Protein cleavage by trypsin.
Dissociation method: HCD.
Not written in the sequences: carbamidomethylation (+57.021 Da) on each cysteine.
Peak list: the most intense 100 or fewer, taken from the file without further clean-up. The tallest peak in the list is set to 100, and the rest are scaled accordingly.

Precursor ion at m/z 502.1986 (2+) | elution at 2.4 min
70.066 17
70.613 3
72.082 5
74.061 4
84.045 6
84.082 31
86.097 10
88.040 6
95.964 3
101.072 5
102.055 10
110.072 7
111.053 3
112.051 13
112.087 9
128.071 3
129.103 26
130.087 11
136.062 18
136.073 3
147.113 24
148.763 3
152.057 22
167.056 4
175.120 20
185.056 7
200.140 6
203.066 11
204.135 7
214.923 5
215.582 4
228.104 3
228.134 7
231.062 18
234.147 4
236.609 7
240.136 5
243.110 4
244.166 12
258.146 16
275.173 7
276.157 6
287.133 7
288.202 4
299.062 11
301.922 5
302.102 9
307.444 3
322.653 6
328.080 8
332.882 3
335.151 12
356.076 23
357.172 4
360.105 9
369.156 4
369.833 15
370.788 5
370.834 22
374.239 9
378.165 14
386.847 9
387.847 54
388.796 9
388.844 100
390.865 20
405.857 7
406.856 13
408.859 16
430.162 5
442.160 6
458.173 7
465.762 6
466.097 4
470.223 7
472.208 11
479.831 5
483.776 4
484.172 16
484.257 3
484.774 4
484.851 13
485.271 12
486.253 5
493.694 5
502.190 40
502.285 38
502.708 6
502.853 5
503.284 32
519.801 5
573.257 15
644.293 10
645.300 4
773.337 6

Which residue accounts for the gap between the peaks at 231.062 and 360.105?
The gap comes to 129.043. The residue that fits is glutamate (E), residue mass 129.043.

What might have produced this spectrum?
DDEATHCR, 0.99

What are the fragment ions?
y1+ 175.120
y2+ 335.151
y3+ 472.208
y4+ 573.257
y4++ 287.133
y5+ 644.293
y5++ 322.653
y6+ 773.337
b2+ 231.062
b3+ 360.105
y6-H2O++ 378.165
a1+ 88.040
a2+ 203.066
T immonium 74.061
E-H2O immonium 84.045
E immonium 102.055
H immonium 110.072
R-NH3 immonium 112.087
y5+ isotope 645.300

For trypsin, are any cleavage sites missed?
None were missed.